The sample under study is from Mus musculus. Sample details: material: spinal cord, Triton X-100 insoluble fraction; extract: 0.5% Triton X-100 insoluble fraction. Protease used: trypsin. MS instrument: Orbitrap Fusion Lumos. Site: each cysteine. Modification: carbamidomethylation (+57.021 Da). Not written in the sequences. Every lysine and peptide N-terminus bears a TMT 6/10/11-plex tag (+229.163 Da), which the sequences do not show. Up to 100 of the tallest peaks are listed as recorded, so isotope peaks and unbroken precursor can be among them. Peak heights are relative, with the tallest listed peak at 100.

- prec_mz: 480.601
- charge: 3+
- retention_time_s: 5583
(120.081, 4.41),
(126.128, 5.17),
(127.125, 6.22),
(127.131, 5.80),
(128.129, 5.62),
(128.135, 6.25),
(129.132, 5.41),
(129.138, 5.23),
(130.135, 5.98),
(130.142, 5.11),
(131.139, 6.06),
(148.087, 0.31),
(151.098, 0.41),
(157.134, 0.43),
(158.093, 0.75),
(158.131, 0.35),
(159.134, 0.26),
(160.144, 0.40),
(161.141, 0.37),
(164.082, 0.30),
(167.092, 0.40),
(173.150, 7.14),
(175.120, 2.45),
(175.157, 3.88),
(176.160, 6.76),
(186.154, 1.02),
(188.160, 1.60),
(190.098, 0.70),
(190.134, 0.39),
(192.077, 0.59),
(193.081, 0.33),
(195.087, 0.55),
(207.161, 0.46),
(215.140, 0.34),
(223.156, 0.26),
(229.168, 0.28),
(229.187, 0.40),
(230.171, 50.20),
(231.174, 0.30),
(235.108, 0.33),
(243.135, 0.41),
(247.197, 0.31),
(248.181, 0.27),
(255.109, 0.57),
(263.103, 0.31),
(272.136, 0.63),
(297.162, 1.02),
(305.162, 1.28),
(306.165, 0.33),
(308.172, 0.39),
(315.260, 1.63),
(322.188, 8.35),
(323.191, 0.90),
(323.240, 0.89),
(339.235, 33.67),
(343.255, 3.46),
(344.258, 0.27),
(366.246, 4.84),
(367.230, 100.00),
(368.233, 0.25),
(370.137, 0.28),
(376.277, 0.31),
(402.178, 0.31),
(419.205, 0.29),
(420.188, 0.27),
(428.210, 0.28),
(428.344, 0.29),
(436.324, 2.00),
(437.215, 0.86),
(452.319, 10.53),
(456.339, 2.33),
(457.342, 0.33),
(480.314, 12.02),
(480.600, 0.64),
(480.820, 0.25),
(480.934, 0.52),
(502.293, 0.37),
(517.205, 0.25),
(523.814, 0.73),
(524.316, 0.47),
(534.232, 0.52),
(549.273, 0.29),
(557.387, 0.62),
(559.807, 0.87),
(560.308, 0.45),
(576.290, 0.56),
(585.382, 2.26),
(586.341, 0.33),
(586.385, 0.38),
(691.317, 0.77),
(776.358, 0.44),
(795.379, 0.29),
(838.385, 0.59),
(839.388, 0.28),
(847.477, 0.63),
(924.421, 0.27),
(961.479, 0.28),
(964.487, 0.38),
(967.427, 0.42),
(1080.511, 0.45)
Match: ILEFDRDFR
Conf.: probable, 90%
Modified residues: only the fixed ones
Monoisotopic mass: 1438.7772 Da
Intensity explained: 42%
Bonds covered: 7 of 8
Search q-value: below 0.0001
Protein match: Unconventional myosin-Id (Myo1d, Q5SYD0)
Protein positions: 496-504
Fragment assignments: 120.081 [Imm-F], 126.128 [reporter ion], 127.125 [reporter ion], 127.131 [reporter ion], 128.129 [reporter ion], 128.135 [reporter ion], 129.132 [reporter ion], 129.138 [reporter ion], 130.135 [reporter ion], 130.142 [reporter ion], 131.139 [reporter ion], 158.093 [y1-NH3], 175.120 [y1], 230.171 [tag ion], 231.174 [tag ion isotope], 297.162 [y4++], 305.162 [y2-NH3], 306.165 [y2-NH3 isotope], 315.260 [a1], 322.188 [y2], 323.191 [y2 isotope], 343.255 [b1], 344.258 [b1 isotope], 419.205 [y3-H2O], 420.188 [y3-NH3], 428.210 [y6++], 428.344 [a2], 437.215 [y3], 456.339 [b2], 457.342 [b2 isotope], 480.600 [precursor+++], 480.934 [precursor+++ isotope], 502.293 [b6++], 549.273 [y8++], 557.387 [a3], 559.807 [b7++], 560.308 [b7++ isotope], 576.290 [y4-NH3], 585.382 [b3], 586.385 [b3 isotope], 691.317 [y5-NH3], 838.385 [y6-NH3], 839.388 [y6-NH3 isotope], 847.477 [b5], 967.427 [y7-NH3], 1080.511 [y8-NH3]